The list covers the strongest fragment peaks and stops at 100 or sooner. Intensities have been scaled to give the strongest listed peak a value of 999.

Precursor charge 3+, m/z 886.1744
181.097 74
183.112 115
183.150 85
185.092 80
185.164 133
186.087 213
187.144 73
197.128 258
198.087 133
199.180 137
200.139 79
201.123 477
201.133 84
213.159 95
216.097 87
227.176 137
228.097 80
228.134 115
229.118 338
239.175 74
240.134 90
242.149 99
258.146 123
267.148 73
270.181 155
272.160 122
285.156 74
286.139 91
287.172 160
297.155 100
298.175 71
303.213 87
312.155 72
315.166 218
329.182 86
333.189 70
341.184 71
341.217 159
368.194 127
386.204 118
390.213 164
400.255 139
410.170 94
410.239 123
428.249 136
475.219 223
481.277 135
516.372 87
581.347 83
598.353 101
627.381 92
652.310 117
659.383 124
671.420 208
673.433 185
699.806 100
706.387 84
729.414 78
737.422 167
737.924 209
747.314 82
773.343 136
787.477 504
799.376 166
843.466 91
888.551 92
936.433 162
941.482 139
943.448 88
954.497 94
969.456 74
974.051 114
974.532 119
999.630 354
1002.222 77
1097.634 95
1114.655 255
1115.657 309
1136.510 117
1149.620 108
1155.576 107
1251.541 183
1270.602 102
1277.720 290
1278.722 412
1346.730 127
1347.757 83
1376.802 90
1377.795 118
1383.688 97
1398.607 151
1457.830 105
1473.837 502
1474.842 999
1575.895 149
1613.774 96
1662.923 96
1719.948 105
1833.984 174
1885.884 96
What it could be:
- AVIGTGVILNGSTPVYDLVNGTVLRK, 90%
Error: +2.0 ppm
Explained intensity: 36%
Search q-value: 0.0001
Explained peaks: 787.477 (y7), 1473.837 (y13), 1278.722 (y11 13C), 999.630 (y9), 1115.657 (y10 13C), 1277.720 (y11), 1114.655 (y10), 475.219 (internal PVYD), 315.166 (internal GTGV), 737.924 (y13++ 13C), 673.433 (y6), 737.422 (y13++), 341.217 (b4), 270.181 (internal VIG), 481.277 (b6-H2O), 198.087 (internal GTG-H2O), 258.146 (internal TGV), 272.160 (internal IGT), 598.353 (b7), 1097.634 (y10-NH3), 286.139 (internal STP), 240.134 (internal TGV-H2O), 216.097 (internal GTG), 303.213 (y2), 329.182 (internal IGTG), 200.139 (y3-NH3++), 285.156 (internal LNG), 298.175 (internal TPV)

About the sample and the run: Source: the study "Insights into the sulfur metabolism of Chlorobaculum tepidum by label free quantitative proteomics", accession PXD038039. Biological source: Chlorobaculum tepidum TLS. Sample conditions: material: whole cell lysate; time: 20 hours post incubation. Digestion was done with trypsin. Spectra were acquired by HCD fragmentation.